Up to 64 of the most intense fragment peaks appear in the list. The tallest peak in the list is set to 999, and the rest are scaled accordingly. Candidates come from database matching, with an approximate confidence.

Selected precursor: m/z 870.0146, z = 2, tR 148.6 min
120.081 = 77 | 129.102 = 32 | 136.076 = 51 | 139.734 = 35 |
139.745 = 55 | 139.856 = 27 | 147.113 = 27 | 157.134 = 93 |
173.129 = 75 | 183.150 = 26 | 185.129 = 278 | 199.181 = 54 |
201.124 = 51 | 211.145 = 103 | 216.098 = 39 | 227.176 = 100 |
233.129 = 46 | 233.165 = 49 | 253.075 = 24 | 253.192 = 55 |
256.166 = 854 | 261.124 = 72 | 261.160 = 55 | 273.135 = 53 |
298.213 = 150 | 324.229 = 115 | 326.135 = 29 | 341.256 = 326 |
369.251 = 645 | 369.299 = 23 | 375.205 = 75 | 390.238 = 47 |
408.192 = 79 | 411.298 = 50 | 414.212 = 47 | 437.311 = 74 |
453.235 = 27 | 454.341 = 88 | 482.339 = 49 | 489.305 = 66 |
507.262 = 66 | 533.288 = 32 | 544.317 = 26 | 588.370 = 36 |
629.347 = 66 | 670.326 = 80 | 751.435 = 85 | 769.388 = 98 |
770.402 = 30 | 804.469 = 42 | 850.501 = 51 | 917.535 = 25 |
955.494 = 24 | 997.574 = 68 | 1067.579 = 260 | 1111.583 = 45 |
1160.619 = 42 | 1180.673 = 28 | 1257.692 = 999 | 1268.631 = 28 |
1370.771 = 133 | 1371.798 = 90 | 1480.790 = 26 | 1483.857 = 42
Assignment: IAALLPYFVYVVSGVK, confident, 99%
PTMs: none; Molecular formula: C87H135N17O20; Mass error: +4.4 ppm; Explained intensity: 77%; Backbone bonds with an ion: 11 of 15; Protein match: TAF6-like RNA polymerase II p300/CBP-associated factor-associated factor 65 kDa subunit 6L (Taf6l, Q8R2K4); Species: Mus musculus; Observed mass: 1738.015 Da; Residues whose order the peaks leave open: I1-A2, P6-Y7, S13-V15
Ion assignments: {"y1": 147.113, "y4": 390.238, "y5": 489.305, "y6": 588.370, "y7": 751.435, "y8": 850.501, "y9": 997.574, "y11": 1257.692, "y11++": 629.347, "y12": 1370.771, "y13": 1483.857, "b2": 185.129, "b3": 256.166, "b4": 369.251, "b5": 482.339, "y1-H2O": 129.102, "y15-H2O++": 804.469, "a2": 157.134, "a4": 341.256, "a5": 454.341, "internal-LP-CO": 183.150, "internal-LL-CO": 199.181, "internal-LP": 211.145, "internal-LL": 227.176, "internal-PY-CO": 233.129, "internal-PY": 261.124, "internal-ALL": 298.213, "internal-LLP": 324.229, "internal-PYF": 408.192, "internal-PYFV": 507.262, "internal-PYFVY": 670.326, "internal-PYFVYV": 769.388, "imm(F)": 120.081, "imm(Y)": 136.076}

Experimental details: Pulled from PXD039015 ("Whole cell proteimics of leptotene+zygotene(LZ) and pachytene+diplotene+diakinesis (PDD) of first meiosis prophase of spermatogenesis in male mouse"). The biological material was derived from Mus musculus. Digested with trypsin. Fragment spectra were generated by HCD and measured on Q Exactive Plus.